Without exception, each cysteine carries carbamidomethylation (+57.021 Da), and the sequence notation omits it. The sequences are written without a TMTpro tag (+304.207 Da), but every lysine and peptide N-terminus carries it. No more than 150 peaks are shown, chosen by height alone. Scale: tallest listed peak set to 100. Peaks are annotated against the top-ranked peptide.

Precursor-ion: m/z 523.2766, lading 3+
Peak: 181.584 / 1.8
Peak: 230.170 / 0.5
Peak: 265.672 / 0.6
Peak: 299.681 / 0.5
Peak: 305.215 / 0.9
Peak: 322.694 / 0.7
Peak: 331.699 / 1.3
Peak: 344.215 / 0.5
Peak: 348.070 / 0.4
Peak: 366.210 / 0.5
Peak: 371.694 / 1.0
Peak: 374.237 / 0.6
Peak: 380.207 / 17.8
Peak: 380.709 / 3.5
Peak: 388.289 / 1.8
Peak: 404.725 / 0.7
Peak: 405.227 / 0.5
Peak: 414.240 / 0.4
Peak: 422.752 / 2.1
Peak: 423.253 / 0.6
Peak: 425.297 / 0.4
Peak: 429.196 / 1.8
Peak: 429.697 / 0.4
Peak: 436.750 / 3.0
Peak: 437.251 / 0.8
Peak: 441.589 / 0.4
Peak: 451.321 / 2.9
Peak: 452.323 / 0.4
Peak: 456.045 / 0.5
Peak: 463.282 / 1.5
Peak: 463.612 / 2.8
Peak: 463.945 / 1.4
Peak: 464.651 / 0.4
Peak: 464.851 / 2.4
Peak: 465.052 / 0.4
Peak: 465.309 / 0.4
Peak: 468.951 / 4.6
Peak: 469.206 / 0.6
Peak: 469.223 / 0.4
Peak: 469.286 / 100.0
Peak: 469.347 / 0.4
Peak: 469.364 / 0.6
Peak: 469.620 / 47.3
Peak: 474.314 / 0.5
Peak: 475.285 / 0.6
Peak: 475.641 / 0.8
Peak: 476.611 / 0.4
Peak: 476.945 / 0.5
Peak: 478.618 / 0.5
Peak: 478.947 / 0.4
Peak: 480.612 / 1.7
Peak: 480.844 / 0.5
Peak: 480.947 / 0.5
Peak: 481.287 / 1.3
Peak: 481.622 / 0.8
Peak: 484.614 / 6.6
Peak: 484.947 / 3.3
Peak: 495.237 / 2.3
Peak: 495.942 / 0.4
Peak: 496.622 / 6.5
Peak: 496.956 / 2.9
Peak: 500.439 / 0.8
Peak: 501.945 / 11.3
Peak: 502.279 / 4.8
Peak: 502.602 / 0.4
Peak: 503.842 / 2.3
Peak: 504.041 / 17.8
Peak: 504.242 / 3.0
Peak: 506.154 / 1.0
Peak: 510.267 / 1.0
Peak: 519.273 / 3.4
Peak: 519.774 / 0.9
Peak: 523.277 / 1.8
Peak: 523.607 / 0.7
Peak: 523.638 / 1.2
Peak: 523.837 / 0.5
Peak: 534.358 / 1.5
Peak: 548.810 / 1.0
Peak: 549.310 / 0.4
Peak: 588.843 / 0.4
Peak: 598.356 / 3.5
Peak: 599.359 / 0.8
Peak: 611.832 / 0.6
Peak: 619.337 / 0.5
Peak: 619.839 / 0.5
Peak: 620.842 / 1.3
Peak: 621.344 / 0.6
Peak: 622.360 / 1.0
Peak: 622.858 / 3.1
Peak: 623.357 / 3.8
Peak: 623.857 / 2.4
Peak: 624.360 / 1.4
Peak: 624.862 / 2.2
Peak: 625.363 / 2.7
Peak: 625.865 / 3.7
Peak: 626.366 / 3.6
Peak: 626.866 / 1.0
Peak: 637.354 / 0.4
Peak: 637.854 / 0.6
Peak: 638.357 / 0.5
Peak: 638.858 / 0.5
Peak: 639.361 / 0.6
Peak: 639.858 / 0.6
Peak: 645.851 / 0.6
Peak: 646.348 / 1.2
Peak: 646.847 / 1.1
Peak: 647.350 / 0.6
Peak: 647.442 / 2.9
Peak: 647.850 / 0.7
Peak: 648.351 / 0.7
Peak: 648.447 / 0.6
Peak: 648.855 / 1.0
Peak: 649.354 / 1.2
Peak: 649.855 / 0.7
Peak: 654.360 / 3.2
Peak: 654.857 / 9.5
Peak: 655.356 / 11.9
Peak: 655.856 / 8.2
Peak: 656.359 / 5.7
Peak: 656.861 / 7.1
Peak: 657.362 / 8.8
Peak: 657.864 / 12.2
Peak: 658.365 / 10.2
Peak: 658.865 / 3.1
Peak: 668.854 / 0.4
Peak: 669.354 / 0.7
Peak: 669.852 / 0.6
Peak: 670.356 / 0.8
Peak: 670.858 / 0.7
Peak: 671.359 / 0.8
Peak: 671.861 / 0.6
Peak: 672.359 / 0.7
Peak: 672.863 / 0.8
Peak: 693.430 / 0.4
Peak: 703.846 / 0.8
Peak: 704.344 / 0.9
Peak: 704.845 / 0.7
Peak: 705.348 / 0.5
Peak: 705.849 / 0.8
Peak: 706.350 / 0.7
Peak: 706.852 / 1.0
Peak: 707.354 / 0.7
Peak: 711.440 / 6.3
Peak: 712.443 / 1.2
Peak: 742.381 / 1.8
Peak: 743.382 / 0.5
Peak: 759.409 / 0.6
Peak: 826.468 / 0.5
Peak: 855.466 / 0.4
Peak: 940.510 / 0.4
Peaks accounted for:
451.321,y(1) +K
598.356,y(2) +M[Oxidation]
299.681,y(2)++
711.440,y(3) +I
826.468,y(4) +D
940.510,y(5) +N
548.810,y(6)++ +R
366.210,y(6)+++
429.196,b(4)++
534.358,y(2)-CH4SO
647.442,y(3)-CH4SO
693.430,y(3)-H2O
265.672,b(2)-H3PO4++
322.694,b(3)-H3PO4++
759.409,b(4)-H3PO4
380.207,b(4)-H3PO4++
436.750,b(5)-H3PO4++
510.267,b(6)-H3PO4++
501.945,precursor-CH4SO+++
523.277,precursor+++
305.215,tag ion
380.709,b(4)-H3PO4++ isotope
429.697,b(4)++ isotope
437.251,b(5)-H3PO4++ isotope
452.323,y(1) isotope
502.279,precursor-CH4SO+++ isotope
549.310,y(6)++ isotope
599.359,y(2) isotope
648.447,y(3)-CH4SO isotope
712.443,y(3) isotope
ID: S[Phospho]RNDIM[Oxidation]K - 90%
Mods: phosphorylation on S1 and oxidation on M6 | Calculated monoisotopic mass: 1566.8086 Da | Precursor error: -0.4 ppm | Matched intensity: 16% | From protein: Chorein N-terminal domain-containing protein (PF3D7_0522400, C0H4F8) | Residues: 6760-6766 | Taxon: Plasmodium falciparum | Observed mass: 1566.808 Da | Order not fixed by the main ion series: none

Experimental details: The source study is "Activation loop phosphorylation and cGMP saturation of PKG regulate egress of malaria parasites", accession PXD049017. Material from Plasmodium falciparum 3D7 was analysed. The sample: strain: 3D7; material: schizonts; treatment: compound 2 for 2 h then washout for 15 min; extract: phosphopeptides (SMOAC TiO2 and Fe-NTA), high pH reversed-phase fraction; tmt mix: PKG-GFP control, pkg T695A and pkg T695E lines (rapamycin treated), 3 biological x 2 technical replicates; fraction: 4. The peptides come from proteins digested with trypsin. Instrument and fragmentation method: Orbitrap Eclipse, CID.